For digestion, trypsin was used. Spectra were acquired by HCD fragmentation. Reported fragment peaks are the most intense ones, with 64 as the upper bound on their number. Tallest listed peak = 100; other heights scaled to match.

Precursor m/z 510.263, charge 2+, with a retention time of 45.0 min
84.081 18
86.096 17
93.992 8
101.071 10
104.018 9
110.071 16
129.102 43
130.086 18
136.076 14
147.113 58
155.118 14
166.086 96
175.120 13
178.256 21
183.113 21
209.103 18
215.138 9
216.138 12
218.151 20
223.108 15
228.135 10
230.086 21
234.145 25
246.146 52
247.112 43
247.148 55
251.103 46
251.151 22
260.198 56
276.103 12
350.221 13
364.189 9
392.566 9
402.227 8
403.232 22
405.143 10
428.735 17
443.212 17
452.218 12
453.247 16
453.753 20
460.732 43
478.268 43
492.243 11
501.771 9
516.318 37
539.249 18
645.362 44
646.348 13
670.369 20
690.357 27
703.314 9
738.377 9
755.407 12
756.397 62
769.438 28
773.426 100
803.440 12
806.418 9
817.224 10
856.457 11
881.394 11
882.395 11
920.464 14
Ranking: {"VM[Oxidation]QELNAAK": "near certain"}
Elemental formula: C42H74N12O15S; Monoisotopic mass: 1018.5117 Da; Matched intensity: 44%; Cleavages seen: 7 of 8; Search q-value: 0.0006
Marked peaks:
84.081 18 Imm-K-NH3
86.096 17 Imm-L/I
93.992 8 ?
101.071 10 Imm-Q
104.018 9 ?
110.071 16 ?
129.102 43 y1-H2O
130.086 18 y1-NH3
136.076 14 ?
147.113 58 y1
155.118 14 ?
166.086 96 ?
175.120 13 ?
178.256 21 ?
183.113 21 b2-CH4SO
209.103 18 ?
215.138 9 ?
216.138 12 ?
218.151 20 y2
223.108 15 ?
228.135 10 ?
230.086 21 ?
234.145 25 ?
246.146 52 ?
247.112 43 b2
247.148 55 ?
251.103 46 ?
251.151 22 ?
260.198 56 ?
276.103 12 ?
350.221 13 ?
364.189 9 ?
392.566 9 ?
402.227 8 ?
403.232 22 y4
405.143 10 ?
428.735 17 y8-CH4SO++
443.212 17 ?
452.218 12 y8-NH3++
453.247 16 ?
453.753 20 ?
460.732 43 y8++
478.268 43 precursor-CH4SO++
492.243 11 ?
501.771 9 ?
516.318 37 y5
539.249 18 ?
645.362 44 y6
646.348 13 ?
670.369 20 ?
690.357 27 ?
703.314 9 ?
738.377 9 ?
755.407 12 y7-H2O
756.397 62 y7-NH3
769.438 28 ?
773.426 100 y7
803.440 12 ?
806.418 9 ?
817.224 10 ?
856.457 11 y8-CH4SO
881.394 11 ?
882.395 11 ?
920.464 14 y8